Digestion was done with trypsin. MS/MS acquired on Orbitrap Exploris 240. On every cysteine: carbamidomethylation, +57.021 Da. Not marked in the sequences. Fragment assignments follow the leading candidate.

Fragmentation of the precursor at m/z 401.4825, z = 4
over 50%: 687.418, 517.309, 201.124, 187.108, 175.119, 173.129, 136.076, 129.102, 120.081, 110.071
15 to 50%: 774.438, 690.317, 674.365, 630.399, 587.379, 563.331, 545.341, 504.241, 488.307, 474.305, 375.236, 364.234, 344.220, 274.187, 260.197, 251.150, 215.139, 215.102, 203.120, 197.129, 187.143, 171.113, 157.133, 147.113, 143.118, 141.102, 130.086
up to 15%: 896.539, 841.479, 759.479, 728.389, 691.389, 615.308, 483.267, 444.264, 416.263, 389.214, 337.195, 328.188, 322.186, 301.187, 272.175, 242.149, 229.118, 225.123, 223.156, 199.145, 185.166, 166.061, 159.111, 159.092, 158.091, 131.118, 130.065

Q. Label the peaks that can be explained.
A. 110.071 -> imm H | 158.091 -> y1-NH3 | 175.119 -> y1 | 242.149 -> int. LGA | 274.187 -> y2 | 301.187 -> a3 | 322.186 -> int. AIH | 375.236 -> y3 | 474.305 -> y4 | 517.309 -> y9++ | 545.341 -> y5 | 759.479 -> y7 | 896.539 -> y8

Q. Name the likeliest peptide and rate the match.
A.
- NTLGAIHHTIAVTVR [very high, 99%]